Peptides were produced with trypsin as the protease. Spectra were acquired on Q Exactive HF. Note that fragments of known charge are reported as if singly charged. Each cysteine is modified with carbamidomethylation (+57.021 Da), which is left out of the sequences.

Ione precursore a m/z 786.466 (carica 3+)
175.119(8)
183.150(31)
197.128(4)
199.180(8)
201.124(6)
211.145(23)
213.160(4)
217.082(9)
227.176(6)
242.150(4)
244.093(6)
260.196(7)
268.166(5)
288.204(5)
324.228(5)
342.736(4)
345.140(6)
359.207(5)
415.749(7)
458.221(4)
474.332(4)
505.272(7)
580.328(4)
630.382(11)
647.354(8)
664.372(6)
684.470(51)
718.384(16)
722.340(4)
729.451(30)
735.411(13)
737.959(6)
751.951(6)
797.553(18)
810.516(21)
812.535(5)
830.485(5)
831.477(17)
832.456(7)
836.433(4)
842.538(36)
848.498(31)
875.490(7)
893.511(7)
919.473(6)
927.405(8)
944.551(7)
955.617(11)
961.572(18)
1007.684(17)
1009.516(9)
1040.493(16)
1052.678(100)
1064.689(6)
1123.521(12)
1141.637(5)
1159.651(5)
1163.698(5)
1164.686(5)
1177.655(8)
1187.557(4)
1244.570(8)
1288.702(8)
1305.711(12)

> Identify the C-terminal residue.
It is lysine (K).

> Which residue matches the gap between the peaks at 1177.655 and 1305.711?
The gap comes to 128.056. The residue that fits is glutamine (Q), residue mass 128.059.

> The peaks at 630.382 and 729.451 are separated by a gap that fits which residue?
They sit 99.069 apart, and that matches valine (V) (residue mass 99.068).

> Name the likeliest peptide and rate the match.
QTALHLAIITDQPLIVEQLLK (very strong, 99%)

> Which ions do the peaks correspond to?
183.150 internal-PL-CO, 199.180 internal-II-CO, 211.145 internal-PL, 213.160 internal-IV, 217.082 internal-TD, 227.176 internal-II, 242.150 internal-QL, 244.093 internal-DQ, 260.196 y2, 324.228 internal-PLI, 345.140 internal-TDQ, 359.207 b7-H2O(2+), 415.749 b8-H2O(2+), 458.221 internal-ITDQ, 580.328 b11-H2O(2+), 630.382 y5, 647.354 b6-NH3, 664.372 b6, 718.384 b7-NH3, 729.451 y6, 735.411 b7, 830.485 b8-H2O, 831.477 b8-NH3, 842.538 y7, 848.498 b8, 944.551 b9-NH3, 955.617 y8, 961.572 b9, 1052.678 y9, 1159.651 b11-H2O, 1163.698 y10-NH3, 1177.655 b11, 1288.702 b12-NH3, 1305.711 b12

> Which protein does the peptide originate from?
NF-kappa-B inhibitor alpha (nfkbiab, Q7ZW68), residues 110 to 130.

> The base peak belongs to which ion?
Ion: y9. m/z: 1052.678. Corresponds to the last 9 residues (PLIVEQLLK), charge 1+.

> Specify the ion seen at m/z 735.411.
What appears at m/z 735.411 is b7, namely the first 7 residues (QTALHLA), charge 1+.